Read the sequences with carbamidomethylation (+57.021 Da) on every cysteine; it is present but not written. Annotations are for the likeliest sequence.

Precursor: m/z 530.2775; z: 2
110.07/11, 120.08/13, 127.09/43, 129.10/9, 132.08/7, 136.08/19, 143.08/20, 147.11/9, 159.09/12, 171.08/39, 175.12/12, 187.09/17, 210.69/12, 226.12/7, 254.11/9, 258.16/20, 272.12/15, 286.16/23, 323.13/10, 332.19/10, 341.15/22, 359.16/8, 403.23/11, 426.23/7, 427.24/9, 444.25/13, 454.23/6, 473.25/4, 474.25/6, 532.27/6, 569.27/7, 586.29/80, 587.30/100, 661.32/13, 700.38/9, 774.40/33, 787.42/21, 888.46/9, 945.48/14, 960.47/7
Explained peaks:
147.11: y1 +K
332.19: y3 +GQ
403.23: y4 +A
532.27: y5 +E
661.32: y6 +E
774.40: y7 +L
960.47: y8 +W
286.16: b2 +VW
129.10: y1-18
258.16: a2
159.09: imm W
Best hit: VWLEEAGQK
Certainty: confident
Competing matches: none in contention
Modified residues: none | Molecular formula: C48H74N12O15 | Mass error: +0.7 ppm | Backbone bonds with an ion: 7 of 8 | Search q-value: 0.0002 | Taxon: Homo sapiens | Observed mass: 1058.540 Da | Order not shown by the fragments: G7-Q8

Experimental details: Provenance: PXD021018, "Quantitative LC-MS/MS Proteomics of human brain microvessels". Species of origin: Homo sapiens. Experimental condition: material: brain microvessels; extract: tryptic peptides (FASP). Cleavage enzyme: trypsin. The mass spectrometer used was Q Exactive HF, with HCD as the fragmentation method.